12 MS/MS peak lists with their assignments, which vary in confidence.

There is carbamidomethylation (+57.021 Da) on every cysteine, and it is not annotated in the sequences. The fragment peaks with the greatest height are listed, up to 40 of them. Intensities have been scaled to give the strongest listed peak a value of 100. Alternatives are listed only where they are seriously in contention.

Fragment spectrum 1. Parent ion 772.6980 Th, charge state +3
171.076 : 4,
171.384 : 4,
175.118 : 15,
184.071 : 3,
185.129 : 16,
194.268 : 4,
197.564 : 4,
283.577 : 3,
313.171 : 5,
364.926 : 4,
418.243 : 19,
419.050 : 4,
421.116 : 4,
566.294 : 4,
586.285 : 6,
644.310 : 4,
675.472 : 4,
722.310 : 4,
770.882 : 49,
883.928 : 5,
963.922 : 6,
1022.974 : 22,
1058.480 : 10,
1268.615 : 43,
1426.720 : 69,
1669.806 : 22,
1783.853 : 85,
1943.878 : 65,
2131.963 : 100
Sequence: ALSTCNENPQAASRPWDKDR, probability 0.90
PTMs: only the fixed ones
Calculated mass: 2315.0713 Da
Mass error: +0.4 ppm
Order not fixed by the main ion series: A1-L2, C5-N6, P9-D17, K18-D19
Peak labels: 175.118 -> y1, 185.129 -> b2, 418.243 -> y3, 770.882 -> y13^2+, 883.928 -> y15-NH3^2+, 963.922 -> y16-NH3^2+, 1022.974 -> y17^2+, 1426.720 -> y12, 1669.806 -> y14, 1943.878 -> y16, 2131.963 -> y18

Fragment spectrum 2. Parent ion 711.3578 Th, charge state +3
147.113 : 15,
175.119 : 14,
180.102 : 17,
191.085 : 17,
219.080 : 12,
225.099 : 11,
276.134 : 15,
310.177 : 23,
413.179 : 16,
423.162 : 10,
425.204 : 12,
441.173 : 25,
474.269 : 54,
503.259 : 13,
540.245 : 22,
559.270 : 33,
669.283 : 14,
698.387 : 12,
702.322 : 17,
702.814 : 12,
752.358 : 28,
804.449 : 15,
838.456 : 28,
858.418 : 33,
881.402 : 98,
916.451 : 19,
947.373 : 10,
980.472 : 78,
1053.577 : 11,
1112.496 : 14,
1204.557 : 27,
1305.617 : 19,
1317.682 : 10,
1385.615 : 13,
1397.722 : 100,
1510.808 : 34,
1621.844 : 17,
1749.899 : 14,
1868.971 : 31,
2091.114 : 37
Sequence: SMFQQLPGTGVKPDQFHSK, probability 0.90
PTMs: none
Calculated mass: 2131.0521 Da
Mass error: -0.2 ppm
Order not fixed by the main ion series: S1-M2, F3-Q5, P7-K12, P13-S18
Peak labels: 147.113 -> y1, 191.085 -> a2, 219.080 -> b2, 858.418 -> y7, 1397.722 -> y13, 1510.808 -> y14, 1621.844 -> y15-NH3, 1749.899 -> y16-NH3

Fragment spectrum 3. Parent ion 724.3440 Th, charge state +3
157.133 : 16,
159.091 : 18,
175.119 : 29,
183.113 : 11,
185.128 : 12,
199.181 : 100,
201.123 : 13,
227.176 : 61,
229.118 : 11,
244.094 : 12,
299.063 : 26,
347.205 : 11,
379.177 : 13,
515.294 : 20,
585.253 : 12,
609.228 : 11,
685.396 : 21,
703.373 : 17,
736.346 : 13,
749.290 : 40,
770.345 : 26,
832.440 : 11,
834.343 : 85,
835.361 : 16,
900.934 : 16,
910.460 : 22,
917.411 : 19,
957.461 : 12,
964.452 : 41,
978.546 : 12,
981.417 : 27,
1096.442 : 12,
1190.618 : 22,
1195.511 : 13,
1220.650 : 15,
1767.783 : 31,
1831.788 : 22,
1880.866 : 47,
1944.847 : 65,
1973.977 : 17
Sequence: LLLANGQHEVDFPQDDGM(ox)R, probability 0.99
PTMs: oxidation on M18
Calculated mass: 2170.0113 Da
Mass error: -0.5 ppm
Order not fixed by the main ion series: A4-E9, P13-Q14, G17-M18
Peak labels: 157.133 -> internal LA-CO, 175.119 -> y1, 185.128 -> internal LA, 199.181 -> a2, 201.123 -> internal EV-CO, 227.176 -> b2, 229.118 -> internal EV, 244.094 -> internal QD, 379.177 -> y3, 609.228 -> y5, 770.345 -> y7-CH4SO, 834.343 -> y7, 917.411 -> y8-CH4SO, 981.417 -> y8, 1096.442 -> y9, 1190.618 -> b11, 1195.511 -> y10, 1767.783 -> y16-CH4SO, 1831.788 -> y16, 1880.866 -> y17-CH4SO, 1944.847 -> y17

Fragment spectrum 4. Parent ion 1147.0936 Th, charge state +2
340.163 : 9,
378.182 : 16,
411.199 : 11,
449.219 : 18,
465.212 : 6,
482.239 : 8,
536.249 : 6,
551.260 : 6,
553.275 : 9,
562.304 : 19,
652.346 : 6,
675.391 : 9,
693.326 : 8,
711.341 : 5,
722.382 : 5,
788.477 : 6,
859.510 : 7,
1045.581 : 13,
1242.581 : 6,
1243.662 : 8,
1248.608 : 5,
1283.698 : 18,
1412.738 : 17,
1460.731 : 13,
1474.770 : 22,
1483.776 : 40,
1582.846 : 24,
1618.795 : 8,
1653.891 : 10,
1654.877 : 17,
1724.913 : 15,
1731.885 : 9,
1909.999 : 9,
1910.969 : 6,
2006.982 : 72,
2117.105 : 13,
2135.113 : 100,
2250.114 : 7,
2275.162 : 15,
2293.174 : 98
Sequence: SAPGANAAAVAEHTWALILACAK, probability 0.99
PTMs: only the fixed ones
Calculated mass: 2292.1685 Da
Mass error: +1.8 ppm
Order not fixed by the main ion series: S1-A2, P3-A5, N6-A7, H13-T14, C21-K23
Peak labels: 340.163 -> internal PGAN, 378.182 -> y3, 411.199 -> internal PGANA, 449.219 -> y4, 482.239 -> internal PGANAA, 551.260 -> b7-H2O, 562.304 -> y5, 675.391 -> y6, 693.326 -> b9-H2O, 711.341 -> b9, 788.477 -> y7, 859.510 -> y8, 1045.581 -> y9, 1248.608 -> b14, 1283.698 -> y11, 1412.738 -> y12, 1483.776 -> y13, 1582.846 -> y14, 1618.795 -> b17, 1653.891 -> y15, 1724.913 -> y16, 1731.885 -> b18, 1909.999 -> y18, 2117.105 -> y21-H2O, 2135.113 -> y21, 2293.174 -> prec

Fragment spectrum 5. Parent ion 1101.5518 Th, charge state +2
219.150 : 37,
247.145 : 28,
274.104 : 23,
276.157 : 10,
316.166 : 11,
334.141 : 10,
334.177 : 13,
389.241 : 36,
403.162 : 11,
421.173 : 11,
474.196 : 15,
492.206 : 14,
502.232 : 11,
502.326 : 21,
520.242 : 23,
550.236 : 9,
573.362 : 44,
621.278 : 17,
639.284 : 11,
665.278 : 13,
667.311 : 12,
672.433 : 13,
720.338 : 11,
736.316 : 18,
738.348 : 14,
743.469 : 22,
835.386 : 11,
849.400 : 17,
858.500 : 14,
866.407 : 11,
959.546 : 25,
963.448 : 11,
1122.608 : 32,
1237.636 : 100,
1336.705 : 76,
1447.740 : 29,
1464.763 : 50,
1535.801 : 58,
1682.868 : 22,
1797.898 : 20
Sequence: FVSADFAQVDYTDAVAILEK, probability 0.99
PTMs: none
Calculated mass: 2201.0892 Da
Mass error: -0.1 ppm
Order not fixed by the main ion series: F1-V2, E19-K20
Peak labels: 219.150 -> a2, 247.145 -> b2, 274.104 -> internal SAD, 276.157 -> y2, 316.166 -> b3-H2O, 334.141 -> internal ADF, 334.177 -> b3, 389.241 -> y3, 421.173 -> internal SADF, 502.232 -> b5-H2O, 502.326 -> y4, 520.242 -> b5, 573.362 -> y5, 667.311 -> b6, 672.433 -> y6, 720.338 -> b7-H2O, 738.348 -> b7, 743.469 -> y7, 858.500 -> y8, 866.407 -> b8, 959.546 -> y9, 1122.608 -> y10, 1237.636 -> y11, 1336.705 -> y12, 1447.740 -> y13-NH3, 1464.763 -> y13, 1535.801 -> y14, 1682.868 -> y15, 1797.898 -> y16

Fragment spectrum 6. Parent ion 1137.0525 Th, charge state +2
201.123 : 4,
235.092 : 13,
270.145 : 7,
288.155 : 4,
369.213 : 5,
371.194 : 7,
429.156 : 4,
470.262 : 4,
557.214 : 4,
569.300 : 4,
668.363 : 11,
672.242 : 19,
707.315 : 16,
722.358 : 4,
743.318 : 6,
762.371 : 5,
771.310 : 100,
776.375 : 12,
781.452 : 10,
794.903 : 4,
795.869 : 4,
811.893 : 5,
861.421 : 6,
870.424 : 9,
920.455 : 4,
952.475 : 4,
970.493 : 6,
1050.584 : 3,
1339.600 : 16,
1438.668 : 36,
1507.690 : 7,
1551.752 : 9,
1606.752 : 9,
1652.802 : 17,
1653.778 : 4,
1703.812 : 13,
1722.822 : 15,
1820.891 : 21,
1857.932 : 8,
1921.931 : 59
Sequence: SGM(ox)HQDVPKEDVVITSVTVSE, probability 0.99
PTMs: oxidation on M3
Calculated mass: 2272.0893 Da
Mass error: +0.5 ppm
Order not fixed by the main ion series: S1-H4, P8-V12, V17-V19, S20-E21
Peak labels: 201.123 -> internal VT, 235.092 -> y2, 270.145 -> internal TSV-H2O, 288.155 -> internal TSV, 429.156 -> b4, 557.214 -> b5, 668.363 -> internal PKEDVV, 672.242 -> b6, 707.315 -> b7-CH4SO, 722.358 -> y7, 743.318 -> a7, 771.310 -> b7, 776.375 -> b14^2+, 861.421 -> b16-H2O^2+, 870.424 -> b16^2+, 1339.600 -> b12, 1438.668 -> b13, 1551.752 -> b14, 1652.802 -> b15, 1820.891 -> b17-H2O, 1921.931 -> b18-H2O

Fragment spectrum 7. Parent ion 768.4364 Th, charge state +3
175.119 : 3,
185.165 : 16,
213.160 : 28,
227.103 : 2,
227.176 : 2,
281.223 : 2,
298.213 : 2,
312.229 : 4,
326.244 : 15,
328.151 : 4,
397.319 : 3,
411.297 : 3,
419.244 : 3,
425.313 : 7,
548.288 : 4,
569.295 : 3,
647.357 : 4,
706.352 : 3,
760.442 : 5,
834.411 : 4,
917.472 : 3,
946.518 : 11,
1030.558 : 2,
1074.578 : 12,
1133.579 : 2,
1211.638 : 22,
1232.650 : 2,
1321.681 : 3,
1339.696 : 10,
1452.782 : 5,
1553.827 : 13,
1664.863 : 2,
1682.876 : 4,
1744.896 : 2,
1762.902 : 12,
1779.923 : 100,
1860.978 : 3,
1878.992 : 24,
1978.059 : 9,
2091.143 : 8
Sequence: VLIVVPETLQHQWLVEMLR, probability 0.99
PTMs: none
Calculated mass: 2302.2871 Da
Mass error: +0.1 ppm
Order not fixed by the main ion series: V1-L2, M17-L18
Peak labels: 175.119 -> y1, 185.165 -> a2, 213.160 -> b2, 227.103 -> internal PE, 227.176 -> internal LI, 312.229 -> internal IVV, 326.244 -> b3, 328.151 -> internal PET, 397.319 -> a4, 419.244 -> y3, 425.313 -> b4, 548.288 -> y4, 569.295 -> internal PETLQ, 647.357 -> y5, 706.352 -> internal PETLQH, 760.442 -> y6, 946.518 -> y7, 1074.578 -> y8, 1211.638 -> y9, 1321.681 -> y10-H2O, 1339.696 -> y10, 1452.782 -> y11, 1553.827 -> y12, 1664.863 -> y13-H2O, 1682.876 -> y13, 1762.902 -> y14-NH3, 1779.923 -> y14, 1860.978 -> y15-H2O, 1878.992 -> y15, 1978.059 -> y16, 2091.143 -> y17

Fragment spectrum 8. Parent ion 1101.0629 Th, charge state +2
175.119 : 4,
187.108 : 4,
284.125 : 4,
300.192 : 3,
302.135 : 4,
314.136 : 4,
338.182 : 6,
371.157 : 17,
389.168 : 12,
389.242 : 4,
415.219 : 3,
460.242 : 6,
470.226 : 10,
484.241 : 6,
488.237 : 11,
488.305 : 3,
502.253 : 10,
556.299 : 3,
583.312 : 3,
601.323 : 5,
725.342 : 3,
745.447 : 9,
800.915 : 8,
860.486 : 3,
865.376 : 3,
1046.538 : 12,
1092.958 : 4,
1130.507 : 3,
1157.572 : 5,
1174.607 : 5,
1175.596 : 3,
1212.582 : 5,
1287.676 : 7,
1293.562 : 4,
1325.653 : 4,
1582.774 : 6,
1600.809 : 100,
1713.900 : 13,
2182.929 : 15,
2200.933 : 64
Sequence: VSDSVLPSEIQGEDGSLVIEK, probability 0.99
PTMs: none
Calculated mass: 2200.1111 Da
Mass error: +0.1 ppm
Order not fixed by the main ion series: V1-S2, P7-E9, G12-E13, G15-L17, I19-K21
Peak labels: 187.108 -> b2, 284.125 -> b3-H2O, 300.192 -> internal SVL, 302.135 -> b3, 314.136 -> internal PSE, 371.157 -> b4-H2O, 389.168 -> b4, 389.242 -> y3, 415.219 -> internal DSVL, 460.242 -> a5, 470.226 -> b5-H2O, 488.237 -> b5, 488.305 -> y4, 583.312 -> b6-H2O, 601.323 -> b6, 745.447 -> y7, 800.915 -> y15^2+, 860.486 -> y8, 1046.538 -> y10, 1157.572 -> y11-NH3, 1174.607 -> y11, 1287.676 -> y12, 1600.809 -> y15, 1713.900 -> y16

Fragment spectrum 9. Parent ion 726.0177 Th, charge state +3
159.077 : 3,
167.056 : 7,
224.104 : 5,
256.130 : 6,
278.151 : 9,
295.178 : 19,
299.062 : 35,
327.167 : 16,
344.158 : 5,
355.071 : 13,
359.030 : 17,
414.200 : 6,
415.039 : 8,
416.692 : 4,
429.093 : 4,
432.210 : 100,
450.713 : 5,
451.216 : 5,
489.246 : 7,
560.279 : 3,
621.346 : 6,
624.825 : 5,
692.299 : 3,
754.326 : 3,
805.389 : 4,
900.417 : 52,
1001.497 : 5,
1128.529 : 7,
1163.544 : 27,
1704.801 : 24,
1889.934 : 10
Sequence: SAQGKPGVDHADIPQDEQQR, probability 0.90
PTMs: none
Calculated mass: 2175.0305 Da
Mass error: +0.4 ppm
Order not fixed by the main ion series: S1-A2, Q3-G4, P6-H10, P14-D16, E17-R20
Peak labels: 159.077 -> b2, 344.158 -> b4, 450.713 -> y7^2+, 451.216 -> y7^2+ isotope, 489.246 -> b10^2+, 560.279 -> y4, 900.417 -> y7, 1128.529 -> y9, 1163.544 -> b12, 1704.801 -> y15

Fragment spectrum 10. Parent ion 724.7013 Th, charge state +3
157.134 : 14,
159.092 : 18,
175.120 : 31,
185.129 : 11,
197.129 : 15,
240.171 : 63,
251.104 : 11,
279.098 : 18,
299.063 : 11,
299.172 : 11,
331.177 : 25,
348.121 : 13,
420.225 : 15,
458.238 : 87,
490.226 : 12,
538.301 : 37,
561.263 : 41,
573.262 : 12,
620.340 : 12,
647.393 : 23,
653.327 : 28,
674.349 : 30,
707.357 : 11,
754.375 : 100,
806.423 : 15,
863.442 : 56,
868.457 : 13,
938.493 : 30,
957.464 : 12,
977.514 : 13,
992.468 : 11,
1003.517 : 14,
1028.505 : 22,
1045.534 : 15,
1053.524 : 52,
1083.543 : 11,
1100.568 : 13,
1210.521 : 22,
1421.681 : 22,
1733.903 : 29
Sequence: (ac)-TTLSCKVTSVDAITDTVYR, probability 0.65 / TTLSCK(ac)VTSVDAITDTVYR, probability 0.20
Peak labels under the best match: 175.120 -> y1, 420.225 -> y3-NH3, 458.238 -> b8-H2O^2+, 538.301 -> y4, 653.327 -> y5, 754.375 -> y6, 938.493 -> y8, 1053.524 -> y9

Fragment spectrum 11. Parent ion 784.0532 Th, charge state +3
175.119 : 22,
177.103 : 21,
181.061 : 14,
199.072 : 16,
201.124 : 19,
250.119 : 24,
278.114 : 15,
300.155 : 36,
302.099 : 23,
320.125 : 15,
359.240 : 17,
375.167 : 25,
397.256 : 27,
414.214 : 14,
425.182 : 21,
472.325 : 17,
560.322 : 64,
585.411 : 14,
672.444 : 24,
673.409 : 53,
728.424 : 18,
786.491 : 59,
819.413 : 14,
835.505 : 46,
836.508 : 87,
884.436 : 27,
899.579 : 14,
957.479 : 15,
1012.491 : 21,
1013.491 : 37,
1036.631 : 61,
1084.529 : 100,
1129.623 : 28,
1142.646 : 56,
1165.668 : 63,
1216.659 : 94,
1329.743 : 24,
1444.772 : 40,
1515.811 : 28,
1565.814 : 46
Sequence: ESGFDGELADLSDDILIYHLK, probability 0.99
PTMs: none
Calculated mass: 2349.1376 Da
Mass error: +0.1 ppm
Order not fixed by the main ion series: E1-L8, H19-K21
Peak labels: 199.072 -> b2-H2O, 300.155 -> internal GEL, 302.099 -> internal DGE, 320.125 -> internal GFD, 397.256 -> y3, 414.214 -> internal IYH, 560.322 -> y4, 673.409 -> y5, 786.491 -> y6, 899.579 -> y7, 1129.623 -> y9, 1216.659 -> y10, 1329.743 -> y11, 1444.772 -> y12, 1515.811 -> y13

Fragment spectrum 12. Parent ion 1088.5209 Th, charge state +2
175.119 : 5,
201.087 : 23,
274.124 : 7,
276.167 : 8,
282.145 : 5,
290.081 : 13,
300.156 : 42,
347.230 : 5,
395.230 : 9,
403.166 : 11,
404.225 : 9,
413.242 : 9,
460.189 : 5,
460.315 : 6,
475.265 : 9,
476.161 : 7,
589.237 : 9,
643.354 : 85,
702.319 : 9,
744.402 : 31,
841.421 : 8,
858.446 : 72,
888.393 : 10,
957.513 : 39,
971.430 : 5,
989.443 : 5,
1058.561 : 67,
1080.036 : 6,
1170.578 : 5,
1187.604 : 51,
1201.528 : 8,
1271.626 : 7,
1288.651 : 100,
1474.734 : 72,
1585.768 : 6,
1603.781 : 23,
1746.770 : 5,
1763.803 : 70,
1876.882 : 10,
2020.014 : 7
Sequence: EAVICEWTETVNTPAAQTR, probability 0.99
PTMs: only the fixed ones
Calculated mass: 2175.0266 Da
Mass error: +0.3 ppm
Order not fixed by the main ion series: E1-A2, P14-A15
Peak labels: 175.119 -> y1, 201.087 -> b2, 274.124 -> internal IC, 276.167 -> y2, 282.145 -> b3-H2O, 290.081 -> internal CE, 300.156 -> b3, 395.230 -> b4-H2O, 403.166 -> internal ICE, 404.225 -> y3, 413.242 -> b4, 475.265 -> y4, 476.161 -> internal CEW, 643.354 -> y6, 702.319 -> b6, 744.402 -> y7, 841.421 -> y8-NH3, 858.446 -> y8, 888.393 -> b7, 957.513 -> y9, 971.430 -> b8-H2O, 989.443 -> b8, 1058.561 -> y10, 1170.578 -> y11-NH3, 1187.604 -> y11, 1201.528 -> b10-H2O, 1271.626 -> y12-NH3, 1288.651 -> y12, 1474.734 -> y13, 1585.768 -> y14-H2O, 1603.781 -> y14, 1746.770 -> y15-NH3, 1763.803 -> y15, 1876.882 -> y16

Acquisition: Taxon: Enterobacter cloacae. Peptides were produced with trypsin as the protease. These spectra were measured on Q Exactive Plus. Fragments with a clear isotope pattern were recalculated as singly charged ions.